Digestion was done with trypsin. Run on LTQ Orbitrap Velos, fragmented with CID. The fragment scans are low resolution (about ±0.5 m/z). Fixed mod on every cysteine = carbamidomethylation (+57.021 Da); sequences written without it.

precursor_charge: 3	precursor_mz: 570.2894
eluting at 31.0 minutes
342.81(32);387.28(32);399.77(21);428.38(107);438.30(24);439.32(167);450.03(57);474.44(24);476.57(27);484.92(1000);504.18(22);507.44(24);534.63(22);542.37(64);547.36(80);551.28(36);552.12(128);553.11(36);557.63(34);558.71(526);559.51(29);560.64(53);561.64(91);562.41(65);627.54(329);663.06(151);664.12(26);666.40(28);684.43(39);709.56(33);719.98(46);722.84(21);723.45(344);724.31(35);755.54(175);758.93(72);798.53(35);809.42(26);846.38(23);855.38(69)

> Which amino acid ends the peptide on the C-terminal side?
R, that is, arginine.

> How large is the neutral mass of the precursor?
1707.846 Da, from (m/z − 1.00728) × 3.

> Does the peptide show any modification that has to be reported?
No, there is none to report.

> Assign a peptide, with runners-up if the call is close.
1. QAANAIGDIGNHCIVR: 99%

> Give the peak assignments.
y3 at 387.28; y4 at 547.36; y5 at 684.43; y6 at 798.53; y7 at 855.38; y8^2+ at 484.92; y9^2+ at 542.37; y11^2+ at 627.54; y12^2+ at 663.06; y13^2+ at 719.98; y14^2+ at 755.54; b5-H2O at 438.30; b5-NH3 at 439.32; b8-H2O at 723.45; b8-H2O isotope at 724.31

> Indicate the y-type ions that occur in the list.
y3, y4, y5, y6, y7, y8, y9, y11, y12, y13 and y14.

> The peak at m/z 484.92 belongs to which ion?
It is y8^2+ at m/z 484.92: the last 8 residues (IGNHCIVR), charge 2+.

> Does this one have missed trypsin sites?
No, none.